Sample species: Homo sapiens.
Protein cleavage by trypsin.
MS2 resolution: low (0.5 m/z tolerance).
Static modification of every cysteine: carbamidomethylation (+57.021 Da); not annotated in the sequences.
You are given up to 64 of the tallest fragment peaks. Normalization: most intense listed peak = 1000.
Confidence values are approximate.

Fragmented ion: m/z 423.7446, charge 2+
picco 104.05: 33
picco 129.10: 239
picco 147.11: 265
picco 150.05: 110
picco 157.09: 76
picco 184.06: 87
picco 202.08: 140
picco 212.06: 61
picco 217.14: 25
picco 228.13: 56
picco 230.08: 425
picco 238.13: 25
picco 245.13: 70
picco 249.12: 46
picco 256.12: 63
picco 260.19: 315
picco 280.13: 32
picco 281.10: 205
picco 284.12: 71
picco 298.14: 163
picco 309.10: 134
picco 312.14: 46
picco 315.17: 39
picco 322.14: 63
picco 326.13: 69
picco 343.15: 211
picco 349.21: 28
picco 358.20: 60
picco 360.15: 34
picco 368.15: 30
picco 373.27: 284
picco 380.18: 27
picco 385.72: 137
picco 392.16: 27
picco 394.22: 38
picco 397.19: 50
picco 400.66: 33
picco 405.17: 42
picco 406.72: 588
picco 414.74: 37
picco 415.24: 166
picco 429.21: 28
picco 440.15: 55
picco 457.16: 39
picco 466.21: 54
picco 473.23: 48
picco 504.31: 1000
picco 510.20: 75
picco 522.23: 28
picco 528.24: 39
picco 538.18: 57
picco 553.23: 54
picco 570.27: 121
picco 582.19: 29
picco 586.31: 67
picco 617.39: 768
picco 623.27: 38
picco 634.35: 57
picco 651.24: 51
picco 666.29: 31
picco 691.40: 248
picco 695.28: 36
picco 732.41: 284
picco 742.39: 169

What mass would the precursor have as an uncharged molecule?
Multiplying (m/z − 1.00728) by 2 gives a neutral mass of 845.475 Da.

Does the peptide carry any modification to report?
Modifications to report: none.

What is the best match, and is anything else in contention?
{"QTLDELK": "very likely, 85%"}

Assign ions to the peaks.
y4 = 504.31; y5 = 617.39; b2 = 230.08; y2 = 260.19; y1 = 147.11; y1-H2O = 129.10; b3 = 343.15; a2 = 202.08; y5++ = 309.10; b5-NH3 = 570.27; b3-NH3 = 326.13; b2-H2O = 212.06; b4-H2O = 440.15; a3 = 315.17

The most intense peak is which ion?
m/z 504.31 is identified as y4, representing the last 4 residues (DELK), charge 1+.

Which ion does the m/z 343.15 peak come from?
m/z 343.15 is labelled b3, which refers to the first 3 residues (QTL), charge 1+.

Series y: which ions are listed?
y1, y2, y4 and y5.

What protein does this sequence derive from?
Protein FAM53C (FAM53C, Q9NYF3), residues 12 to 18.